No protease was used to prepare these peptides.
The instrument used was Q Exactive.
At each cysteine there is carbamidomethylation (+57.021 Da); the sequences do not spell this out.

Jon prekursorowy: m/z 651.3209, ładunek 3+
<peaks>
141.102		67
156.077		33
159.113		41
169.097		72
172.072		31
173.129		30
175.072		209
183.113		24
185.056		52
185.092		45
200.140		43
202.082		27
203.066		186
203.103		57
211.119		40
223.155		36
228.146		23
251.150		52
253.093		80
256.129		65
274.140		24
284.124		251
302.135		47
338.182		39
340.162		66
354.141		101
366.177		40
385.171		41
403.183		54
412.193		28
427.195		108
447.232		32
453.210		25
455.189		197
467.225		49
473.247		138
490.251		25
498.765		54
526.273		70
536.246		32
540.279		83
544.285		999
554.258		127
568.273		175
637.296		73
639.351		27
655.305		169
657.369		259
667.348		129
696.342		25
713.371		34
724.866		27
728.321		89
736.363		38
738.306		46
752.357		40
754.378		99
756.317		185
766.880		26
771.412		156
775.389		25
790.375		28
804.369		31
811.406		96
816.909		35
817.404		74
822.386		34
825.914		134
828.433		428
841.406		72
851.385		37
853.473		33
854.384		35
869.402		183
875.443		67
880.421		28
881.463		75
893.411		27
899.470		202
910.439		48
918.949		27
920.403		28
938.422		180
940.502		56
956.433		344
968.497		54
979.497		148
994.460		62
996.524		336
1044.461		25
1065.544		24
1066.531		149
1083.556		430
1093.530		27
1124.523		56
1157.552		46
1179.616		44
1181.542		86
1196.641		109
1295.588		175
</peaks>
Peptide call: DSVTTDHISPAGNIARNSP
Reliability: 99%
Calculated monoisotopic mass: 1950.9395 Da
Precursor mass error: +0.7 ppm
Share of listed intensity explained: 80%
Backbone bonds with an ion: 16 of 18
Source protein: Cytoplasmic aconitate hydratase (Aco1, P28271)
Protein positions: 673-691
Measured neutral mass: 1950.941 Da
Residues whose order the peaks leave open: D1-S2, R16-N17
Annotation: y2 = 203.103; y4 = 473.247; y5 = 544.285; y6 = 657.369; y7 = 771.412; y8 = 828.433; y9 = 899.470; y10 = 996.524; y10 2+ = 498.765; y11 = 1083.556; y12 = 1196.641; y13 2+ = 667.348; y14 2+ = 724.866; y15 2+ = 775.389; y16 2+ = 825.914; b2 = 203.066; b3 = 302.135; b4 = 403.183; b7 = 756.317; b8 = 869.402; b9 = 956.433; b11 = 1124.523; b12 = 1181.542; b13 = 1295.588; b18 2+ = 918.949; y2-H2O = 185.092; y5-H2O = 526.273; y8-NH3 = 811.406; y9-H2O = 881.463; y10-NH3 = 979.497; y10-NH3 2+ = 490.251; y11-H2O = 1065.544; y11-NH3 = 1066.531; y12-NH3 = 1179.616; y15-NH3 2+ = 766.880; y16-H2O 2+ = 816.909; y16-NH3 2+ = 817.404; b2-H2O = 185.056; b3-H2O = 284.124; b4-H2O = 385.171; b7-H2O = 738.306; b8-H2O = 851.385; b9-H2O = 938.422; b18-NH3 2+ = 910.439; a2 = 175.072; a3 = 274.140; a7 = 728.321; a8 = 841.406; int PA-CO = 141.102; int PA = 169.097; int GN = 172.072; int NS = 202.082; int HI-CO = 223.155; int AR = 228.146; int HI = 251.150; int DH = 253.093; int SPA = 256.129; int HIS = 338.182; int PAGN = 340.162; int TDH = 354.141; int DHI = 366.177; int DHIS = 453.210; int TTDH = 455.189; int TDHI = 467.225